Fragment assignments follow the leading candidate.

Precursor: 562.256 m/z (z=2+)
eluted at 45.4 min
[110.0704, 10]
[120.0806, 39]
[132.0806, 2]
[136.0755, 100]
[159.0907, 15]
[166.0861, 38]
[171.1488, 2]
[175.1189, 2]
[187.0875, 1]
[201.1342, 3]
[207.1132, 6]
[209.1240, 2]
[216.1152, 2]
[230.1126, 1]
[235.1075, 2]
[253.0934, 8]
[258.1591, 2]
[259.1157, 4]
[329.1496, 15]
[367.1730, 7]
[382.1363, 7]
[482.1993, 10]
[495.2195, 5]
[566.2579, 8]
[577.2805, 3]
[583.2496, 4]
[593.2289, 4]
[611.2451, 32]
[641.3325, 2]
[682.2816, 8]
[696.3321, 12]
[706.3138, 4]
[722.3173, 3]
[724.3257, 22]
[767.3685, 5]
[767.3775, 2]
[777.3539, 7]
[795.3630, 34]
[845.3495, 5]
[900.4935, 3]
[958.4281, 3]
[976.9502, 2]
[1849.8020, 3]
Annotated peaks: 166.09 = y1, 329.15 = y2, 230.11 = b2, 367.17 = b3, 482.20 = b4, 611.25 = b5, 724.33 = b6, 795.36 = b7, 958.43 = b8, 593.23 = b5-H2O, 706.31 = b6-H2O, 777.35 = b7-H2O, 583.25 = a5, 696.33 = a6, 767.37 = a7, 207.11 = int. AY-CO, 235.11 = int. AY, 253.09 = int. HD, 382.14 = int. HDE, 495.22 = int. HDEI, 110.07 = H immonium, 120.08 = F immonium, 136.08 = Y immonium
Match: TQHDEIAYF
Certainty: 99%
Modified residues: none | Theoretical neutral mass: 1122.4982 Da | Intensity explained: 84% | Bond coverage: 7 of 8 | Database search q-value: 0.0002 | Protein match: Cystatin-B (EOD39_17489, A0A444V3A7) | Position in protein: 92-100 | Stretches of unproven order: T1-Q2

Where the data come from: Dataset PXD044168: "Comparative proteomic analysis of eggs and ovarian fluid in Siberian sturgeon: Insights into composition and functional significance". The biological material was derived from Acipenser baerii. Proteolysis was carried out with trypsin. Instrument: Orbitrap Exploris 480.